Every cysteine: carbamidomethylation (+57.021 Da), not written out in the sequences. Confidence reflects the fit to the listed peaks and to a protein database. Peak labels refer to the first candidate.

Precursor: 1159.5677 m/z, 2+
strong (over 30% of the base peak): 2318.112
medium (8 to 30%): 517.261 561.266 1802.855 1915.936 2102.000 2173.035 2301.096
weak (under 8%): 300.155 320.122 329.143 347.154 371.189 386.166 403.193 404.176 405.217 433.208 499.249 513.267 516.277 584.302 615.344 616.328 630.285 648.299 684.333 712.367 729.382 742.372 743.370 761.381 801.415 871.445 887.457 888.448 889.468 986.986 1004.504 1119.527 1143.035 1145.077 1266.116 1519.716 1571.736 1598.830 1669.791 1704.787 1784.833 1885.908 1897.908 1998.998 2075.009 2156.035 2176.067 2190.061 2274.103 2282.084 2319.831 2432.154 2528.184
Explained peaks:
* 347.15 = y3 +EAQ
* 404.18 = y4 +G
* 517.26 = y5 +L
* 616.33 = y6 +V
* 801.42 = y8 +AN
* 888.45 = y9 +S
* 329.14 = y3-H2O
* 386.17 = y4-H2O
* 499.25 = y5-H2O
* 712.37 = y7-H2O
* 630.29 = b6-NH3
* 743.37 = b7-NH3
* 1571.74 = b15-NH3
* 1784.83 = b17-NH3
* 1897.91 = b18-NH3
* 2318.11 = precursor
First choice: NGFIQSLKDDPSQSANVLGEAQ - fairly high
Chemical formula: C98H156N28O37
Monoisotopic mass: 2317.1186 Da
Mass error: +1.0 ppm
Cleavages seen: 6 of 21
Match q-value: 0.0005
Protein's organism: Staphylococcus aureus
Neutral mass: 2317.121 Da
Cleavage: one end was not made by the enzyme
Residues whose order the peaks leave open: N1-Q13, A15-N16, E20-Q22

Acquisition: The sample material stems from Homo sapiens. Sample details: strain: Caco-2; material: cells. Proteins were cut into peptides with trypsin. Analysis was carried out on Q Exactive. Fragment m/z values are singly charged equivalents where a charge could be assigned, and as recorded otherwise.